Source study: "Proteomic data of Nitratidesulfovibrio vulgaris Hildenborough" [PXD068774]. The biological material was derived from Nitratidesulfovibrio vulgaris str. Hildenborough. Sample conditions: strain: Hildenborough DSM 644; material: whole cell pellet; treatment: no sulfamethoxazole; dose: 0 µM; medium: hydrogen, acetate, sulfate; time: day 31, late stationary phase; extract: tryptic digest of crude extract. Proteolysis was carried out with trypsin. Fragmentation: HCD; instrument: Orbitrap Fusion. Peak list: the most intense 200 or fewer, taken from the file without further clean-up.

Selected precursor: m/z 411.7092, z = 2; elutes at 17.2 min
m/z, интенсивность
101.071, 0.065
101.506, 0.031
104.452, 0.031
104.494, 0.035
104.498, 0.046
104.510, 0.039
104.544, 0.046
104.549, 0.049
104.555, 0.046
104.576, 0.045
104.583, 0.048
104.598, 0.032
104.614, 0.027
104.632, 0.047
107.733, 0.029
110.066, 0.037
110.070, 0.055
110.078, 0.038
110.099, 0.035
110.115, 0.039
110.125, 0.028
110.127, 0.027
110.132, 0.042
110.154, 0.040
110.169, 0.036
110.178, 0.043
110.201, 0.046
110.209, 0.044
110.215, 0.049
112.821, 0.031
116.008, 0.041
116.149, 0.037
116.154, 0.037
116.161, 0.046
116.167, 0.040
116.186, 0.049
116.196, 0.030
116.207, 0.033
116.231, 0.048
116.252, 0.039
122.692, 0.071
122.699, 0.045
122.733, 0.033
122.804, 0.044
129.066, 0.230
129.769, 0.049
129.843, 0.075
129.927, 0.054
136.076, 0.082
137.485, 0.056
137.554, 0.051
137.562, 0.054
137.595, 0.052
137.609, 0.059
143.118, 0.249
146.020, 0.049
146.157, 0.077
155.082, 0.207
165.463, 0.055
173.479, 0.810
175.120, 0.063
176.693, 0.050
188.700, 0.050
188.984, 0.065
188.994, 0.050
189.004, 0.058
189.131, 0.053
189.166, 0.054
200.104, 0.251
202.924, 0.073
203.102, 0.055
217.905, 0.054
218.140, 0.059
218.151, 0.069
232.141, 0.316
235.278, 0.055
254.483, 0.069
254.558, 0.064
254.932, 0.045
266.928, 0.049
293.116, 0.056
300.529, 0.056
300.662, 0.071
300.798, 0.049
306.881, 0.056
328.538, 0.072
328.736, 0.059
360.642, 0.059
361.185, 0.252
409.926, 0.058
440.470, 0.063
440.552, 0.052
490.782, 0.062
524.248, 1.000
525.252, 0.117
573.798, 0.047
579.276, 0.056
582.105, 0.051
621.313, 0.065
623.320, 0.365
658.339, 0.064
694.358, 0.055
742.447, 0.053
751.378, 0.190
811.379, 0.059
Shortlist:
- AGAVYEGR (confidence 99%)
PTMs: none | Monoisotopic mass: 821.4032 Da | Precursor error: +0.8 ppm | Bond coverage: 7 of 7 | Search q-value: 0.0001 | Protein: Argininosuccinate synthase (argG, P61522) | Protein's organism: Nitratidesulfovibrio vulgaris | Stretches of unproven order: none
Annotated peaks: [(175.120, "y1"), (232.141, "y2"), (361.185, "y3"), (524.248, "y4"), (623.320, "y5"), (694.358, "y6"), (751.378, "y7"), (129.066, "b2"), (200.104, "b3"), (101.071, "a2"), (136.076, "immonium Y"), (525.252, "y4 M+1")]